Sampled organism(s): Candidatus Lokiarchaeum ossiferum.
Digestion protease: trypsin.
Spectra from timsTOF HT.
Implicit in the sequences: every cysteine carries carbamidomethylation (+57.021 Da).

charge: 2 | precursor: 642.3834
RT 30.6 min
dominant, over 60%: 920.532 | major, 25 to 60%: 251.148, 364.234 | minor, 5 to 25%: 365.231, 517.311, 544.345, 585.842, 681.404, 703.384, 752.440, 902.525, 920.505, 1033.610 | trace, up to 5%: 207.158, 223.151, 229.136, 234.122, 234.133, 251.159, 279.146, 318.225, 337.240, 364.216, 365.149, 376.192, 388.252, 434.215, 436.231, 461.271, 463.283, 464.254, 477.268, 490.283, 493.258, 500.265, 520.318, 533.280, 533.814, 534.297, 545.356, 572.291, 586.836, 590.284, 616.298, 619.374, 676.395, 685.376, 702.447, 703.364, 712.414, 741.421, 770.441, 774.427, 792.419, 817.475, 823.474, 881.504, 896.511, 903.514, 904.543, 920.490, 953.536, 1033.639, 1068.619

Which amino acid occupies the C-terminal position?
K (lysine).

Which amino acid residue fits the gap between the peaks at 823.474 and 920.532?
The separation is 97.058, consistent with proline (P) at residue mass 97.053.

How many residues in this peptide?
Peptide length = 13 residues.

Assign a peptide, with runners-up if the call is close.
LHIPAAHGVGIAK - very high, 99%

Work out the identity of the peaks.
y4+ at 388.252, y6+ at 544.345, y7+ at 681.404, y8+ at 752.440, y9+ at 823.474, y10+ at 920.532, y11+ at 1033.610, y11++ at 517.311, y12++ at 585.842, b2+ at 251.148, b3+ at 364.234, b9+ at 896.511, b10+ at 953.536, b10++ at 477.268, b11++ at 533.814, y10-NH3+ at 903.514, int(PAAHG) at 434.215, int(PAAHGV) at 533.280

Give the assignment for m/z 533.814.
m/z 533.814, ion b11++, the first 11 residues (LHIPAAHGVGI), charge 2+.

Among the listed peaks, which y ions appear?
y4, y6, y7, y8, y9, y10, y11 and y12.